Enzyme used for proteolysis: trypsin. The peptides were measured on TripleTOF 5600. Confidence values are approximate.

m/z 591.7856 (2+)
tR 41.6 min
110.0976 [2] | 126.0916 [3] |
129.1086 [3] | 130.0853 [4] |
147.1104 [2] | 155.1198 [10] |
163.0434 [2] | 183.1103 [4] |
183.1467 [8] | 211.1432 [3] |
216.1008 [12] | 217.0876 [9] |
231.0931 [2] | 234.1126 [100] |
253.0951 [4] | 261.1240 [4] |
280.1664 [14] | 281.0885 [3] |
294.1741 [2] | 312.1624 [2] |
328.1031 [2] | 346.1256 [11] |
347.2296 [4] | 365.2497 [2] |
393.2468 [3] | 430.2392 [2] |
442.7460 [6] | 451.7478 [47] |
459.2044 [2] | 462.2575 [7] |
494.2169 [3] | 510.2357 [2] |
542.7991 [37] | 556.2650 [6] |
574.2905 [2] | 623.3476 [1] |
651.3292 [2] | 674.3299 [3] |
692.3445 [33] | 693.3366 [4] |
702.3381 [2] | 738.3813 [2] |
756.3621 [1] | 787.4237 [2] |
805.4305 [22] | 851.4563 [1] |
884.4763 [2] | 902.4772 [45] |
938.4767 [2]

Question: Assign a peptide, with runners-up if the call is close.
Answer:
1. S(ph)LPLTEDLSK (confidence 0.99)

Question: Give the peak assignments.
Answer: y8²⁺ (451.7478), y8 (902.4772), parent-H3PO4²⁺ (542.7991), y6 (692.3445), y7 (805.4305), b3-H3PO4 (280.1664), internal-TED (346.1256), y4 (462.2575), internal-PLTED (556.2650), y8-H2O²⁺ (442.7460), y3 (347.2296), y1-NH3 (130.0853), a2 (253.0951), b2-H3PO4 (183.1103), internal-LP (211.1432), y6-H2O (674.3299), b4-H3PO4 (393.2468), b2 (281.0885), y1 (147.1104), internal-LTED (459.2044), b7-H3PO4 (738.3813), y7-H2O (787.4237), y8-H2O (884.4763), b9-H3PO4 (938.4767), b6-H3PO4 (623.3476), b8-H3PO4 (851.4563)

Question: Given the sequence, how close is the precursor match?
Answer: Using the theoretical m/z of 591.7863, one obtains an error of -1.2 ppm.

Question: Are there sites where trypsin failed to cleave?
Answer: None.

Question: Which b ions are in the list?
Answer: b2.